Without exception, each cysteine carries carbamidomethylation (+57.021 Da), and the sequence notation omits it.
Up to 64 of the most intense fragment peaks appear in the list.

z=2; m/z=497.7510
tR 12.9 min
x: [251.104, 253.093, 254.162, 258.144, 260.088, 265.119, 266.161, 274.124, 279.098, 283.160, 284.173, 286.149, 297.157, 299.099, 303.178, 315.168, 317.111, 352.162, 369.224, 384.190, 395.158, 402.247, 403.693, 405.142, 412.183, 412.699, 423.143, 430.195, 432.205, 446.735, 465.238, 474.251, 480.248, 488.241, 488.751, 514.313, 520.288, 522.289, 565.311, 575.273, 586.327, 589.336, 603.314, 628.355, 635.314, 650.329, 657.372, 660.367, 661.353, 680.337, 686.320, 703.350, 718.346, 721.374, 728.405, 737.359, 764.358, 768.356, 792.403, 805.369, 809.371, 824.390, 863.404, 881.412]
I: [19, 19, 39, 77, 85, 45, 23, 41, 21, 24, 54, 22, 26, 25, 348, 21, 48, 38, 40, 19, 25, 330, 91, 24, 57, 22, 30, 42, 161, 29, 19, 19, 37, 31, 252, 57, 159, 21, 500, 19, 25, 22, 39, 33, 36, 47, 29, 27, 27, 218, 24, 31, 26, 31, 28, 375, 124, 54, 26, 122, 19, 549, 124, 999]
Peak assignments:
- 303.18: y3 +AGR
- 402.25: y4 +V
- 565.31: y5 +Y
- 283.16: y5++
- 680.34: y6 +D
- 737.36: y7 +G
- 824.39: y8 +S
- 412.70: y8++
- 881.41: y9 +G
- 258.14: b3 +LGS
- 315.17: b4 +G
- 430.20: b5 +D
- 286.15: y3-NH3
- 403.69: y8-H2O++
- 863.40: y9-H2O
- 432.21: y9-H2O++
- 297.16: b4-H2O
- 412.18: b5-H2O
- 488.75: prec-H2O++
- 251.10: int(DY-CO)
- 260.09: int(SGD)
- 279.10: int(DY)
- 317.11: int(GSGD)
Call: LGSGDYVAGR [very high]
Molecular formula: C42H67N13O15 | Monoisotopic mass: 993.4880 Da | Mass error: -0.5 ppm | Cleavages seen: 7 of 9 | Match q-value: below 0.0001 | Species: Myxococcus xanthus | Observed mass: 993.487 Da

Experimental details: The sample material stems from Myxococcus xanthus DK 1622. The sample: strain: DK1622 background; material: cells. Digestion was done with trypsin. Peptides were fragmented with HCD and the spectra were recorded on Orbitrap Exploris 480.